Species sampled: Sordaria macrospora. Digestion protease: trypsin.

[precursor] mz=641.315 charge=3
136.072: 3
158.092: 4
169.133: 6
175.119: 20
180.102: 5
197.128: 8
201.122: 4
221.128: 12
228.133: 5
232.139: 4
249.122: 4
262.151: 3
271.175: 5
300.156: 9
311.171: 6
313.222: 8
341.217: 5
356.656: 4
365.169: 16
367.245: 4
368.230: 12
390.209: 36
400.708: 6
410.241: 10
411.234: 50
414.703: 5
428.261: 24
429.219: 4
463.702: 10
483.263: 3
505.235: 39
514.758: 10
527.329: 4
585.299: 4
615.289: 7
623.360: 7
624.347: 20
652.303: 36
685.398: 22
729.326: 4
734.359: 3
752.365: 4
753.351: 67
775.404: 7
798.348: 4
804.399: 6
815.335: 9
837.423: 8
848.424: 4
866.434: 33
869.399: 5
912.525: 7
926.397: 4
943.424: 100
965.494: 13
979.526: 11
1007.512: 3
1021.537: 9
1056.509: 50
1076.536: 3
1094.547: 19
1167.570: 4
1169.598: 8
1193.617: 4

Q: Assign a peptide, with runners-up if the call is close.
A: KYEGHNVDILTFN[Deamidated]QSR, 90%

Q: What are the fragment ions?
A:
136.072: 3 ?
158.092: 4 y1-NH3
169.133: 6 ?
175.119: 20 y1
180.102: 5 ?
197.128: 8 ?
201.122: 4 ?
221.128: 12 int TF-CO
228.133: 5 ?
232.139: 4 ?
249.122: 4 int TF
262.151: 3 y2
271.175: 5 ?
300.156: 9 ?
311.171: 6 ?
313.222: 8 ?
341.217: 5 ?
356.656: 4 b6-NH3 2+
365.169: 16 b6 2+
367.245: 4 ?
368.230: 12 ?
390.209: 36 y3
400.708: 6 ?
410.241: 10 ?
411.234: 50 ?
414.703: 5 b7 2+
428.261: 24 ?
429.219: 4 ?
463.702: 10 b8-NH3 2+
483.263: 3 ?
505.235: 39 y4
514.758: 10 ?
527.329: 4 ?
585.299: 4 b10 2+
615.289: 7 b5
623.360: 7 ?
624.347: 20 ?
652.303: 36 y5
685.398: 22 ?
729.326: 4 b6
734.359: 3 ?
752.365: 4 ?
753.351: 67 y6
775.404: 7 ?
798.348: 4 ?
804.399: 6 ?
815.335: 9 ?
837.423: 8 ?
848.424: 4 y7-H2O
866.434: 33 y7
869.399: 5 ?
912.525: 7 ?
926.397: 4 b8-NH3
943.424: 100 b8
965.494: 13 ?
979.526: 11 y8
1007.512: 3 ?
1021.537: 9 ?
1056.509: 50 b9
1076.536: 3 y9-H2O
1094.547: 19 y9
1167.570: 4 ?
1169.598: 8 b10
1193.617: 4 y10

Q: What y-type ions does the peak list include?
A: y1, y2, y3, y4, y5, y6, y7, y8, y9 and y10.